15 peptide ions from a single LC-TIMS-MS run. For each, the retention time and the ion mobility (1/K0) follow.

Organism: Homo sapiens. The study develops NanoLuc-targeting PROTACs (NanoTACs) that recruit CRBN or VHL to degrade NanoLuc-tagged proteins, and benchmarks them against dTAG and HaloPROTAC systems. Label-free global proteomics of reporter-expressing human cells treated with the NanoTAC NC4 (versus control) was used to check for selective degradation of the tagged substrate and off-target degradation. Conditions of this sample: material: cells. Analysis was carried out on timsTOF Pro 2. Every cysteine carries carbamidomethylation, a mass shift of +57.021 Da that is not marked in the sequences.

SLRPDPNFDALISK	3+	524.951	77.6	0.767
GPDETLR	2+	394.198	14.0	0.728
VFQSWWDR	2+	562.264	80.1	0.856
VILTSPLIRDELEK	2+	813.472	82.3	1.088
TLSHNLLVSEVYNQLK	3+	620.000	89.8	0.906
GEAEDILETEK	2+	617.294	57.5	0.895
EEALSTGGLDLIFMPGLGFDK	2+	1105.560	113.8	1.205
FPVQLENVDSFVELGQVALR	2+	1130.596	111.6	1.232
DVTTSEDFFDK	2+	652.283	72.8	0.912
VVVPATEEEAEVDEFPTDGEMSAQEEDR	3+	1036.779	89.6	1.026
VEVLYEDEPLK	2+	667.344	72.3	0.981
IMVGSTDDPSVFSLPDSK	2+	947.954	91.0	1.103
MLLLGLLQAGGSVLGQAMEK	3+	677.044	116.4	0.965
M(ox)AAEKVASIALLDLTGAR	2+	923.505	108.1	1.149
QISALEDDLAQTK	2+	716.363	68.6	0.983